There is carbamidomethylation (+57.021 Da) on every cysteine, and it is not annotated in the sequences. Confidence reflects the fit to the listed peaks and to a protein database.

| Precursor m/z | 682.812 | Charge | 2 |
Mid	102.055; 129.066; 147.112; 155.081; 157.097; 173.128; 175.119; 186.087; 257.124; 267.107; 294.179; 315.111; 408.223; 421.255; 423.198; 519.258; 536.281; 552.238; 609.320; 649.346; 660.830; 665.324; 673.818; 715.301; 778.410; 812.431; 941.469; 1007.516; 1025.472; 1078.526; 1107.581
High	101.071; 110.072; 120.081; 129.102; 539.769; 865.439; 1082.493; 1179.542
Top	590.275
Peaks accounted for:
ion	m/z
immonium E	102.055
immonium F	120.081
int. PG	155.081
y(1)+	175.119
b(2)+	186.087
int. PGC	315.111
y(3)+	421.255
y(4)-NH3+	519.258
y(4)+	536.281
y(10)++	590.275
y(5)+	665.324
y(6)+	778.410
y(7)+	865.439
y(8)+	1025.472
y(9)+	1082.493
y(10)+	1179.542
Proposed sequence: ANPGCSLEDFVR (prob. 90%)
Matched intensity: 47%; Cleavages seen: 9 of 11; Species: Homo sapiens

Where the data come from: Organism of origin: Homo sapiens. Experimental condition: run type: fraction series; strain: MHCC97H; material: cells; health: hepatocellular carcinoma; method: Q Exactive, data-dependent LC-MS/MS; fraction: fraction 3. Precursors were fragmented using HCD.